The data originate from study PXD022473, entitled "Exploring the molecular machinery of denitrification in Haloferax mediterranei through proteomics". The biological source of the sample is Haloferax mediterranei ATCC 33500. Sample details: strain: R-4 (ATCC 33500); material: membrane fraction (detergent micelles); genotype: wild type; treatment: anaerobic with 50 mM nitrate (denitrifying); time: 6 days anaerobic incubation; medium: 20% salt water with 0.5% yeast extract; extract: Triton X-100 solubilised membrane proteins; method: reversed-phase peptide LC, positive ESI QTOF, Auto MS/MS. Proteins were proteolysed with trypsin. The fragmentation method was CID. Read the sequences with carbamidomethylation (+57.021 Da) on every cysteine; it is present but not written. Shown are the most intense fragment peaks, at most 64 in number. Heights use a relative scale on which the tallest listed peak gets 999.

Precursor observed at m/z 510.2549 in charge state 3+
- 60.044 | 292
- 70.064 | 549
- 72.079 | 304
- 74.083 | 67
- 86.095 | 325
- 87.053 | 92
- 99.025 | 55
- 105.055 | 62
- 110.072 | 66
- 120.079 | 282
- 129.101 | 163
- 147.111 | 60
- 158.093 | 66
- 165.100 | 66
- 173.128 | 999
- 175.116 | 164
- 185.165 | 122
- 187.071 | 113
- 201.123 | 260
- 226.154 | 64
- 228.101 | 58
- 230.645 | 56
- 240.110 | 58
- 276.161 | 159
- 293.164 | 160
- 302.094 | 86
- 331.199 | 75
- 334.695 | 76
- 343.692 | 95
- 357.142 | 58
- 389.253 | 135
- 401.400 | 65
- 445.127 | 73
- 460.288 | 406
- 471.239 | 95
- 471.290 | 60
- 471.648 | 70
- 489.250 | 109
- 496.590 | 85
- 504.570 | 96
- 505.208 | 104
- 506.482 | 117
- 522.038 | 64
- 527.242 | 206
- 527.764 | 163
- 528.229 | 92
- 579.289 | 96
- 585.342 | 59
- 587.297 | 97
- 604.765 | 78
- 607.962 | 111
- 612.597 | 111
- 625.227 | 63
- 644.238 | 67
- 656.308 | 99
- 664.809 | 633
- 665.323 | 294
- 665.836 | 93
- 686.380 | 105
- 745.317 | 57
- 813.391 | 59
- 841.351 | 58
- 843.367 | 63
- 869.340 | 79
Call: SIFQHDDPEAITR, probability 99%
PTMs: none; Calculated mass: 1527.7318 Da; Intensity explained: 56%; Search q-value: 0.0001; Organism: Haloferax mediterranei; Neutral mass: 1527.743 Da
Assignments: a1 60.04, P immonium 70.06, L/I immonium 86.10, H immonium 110.07, F immonium 120.08, y1-17 158.09, a2 173.13, y1 175.12, b2 201.12, y4(2+) 230.65, y2 276.16, y6-18(2+) 334.70, y6(2+) 343.69, y3 389.25, y4 460.29, parent-17(3+) 504.57, y9(2+) 527.24, y11-17(2+) 656.31, y11(2+) 664.81, y6 686.38, b7 843.37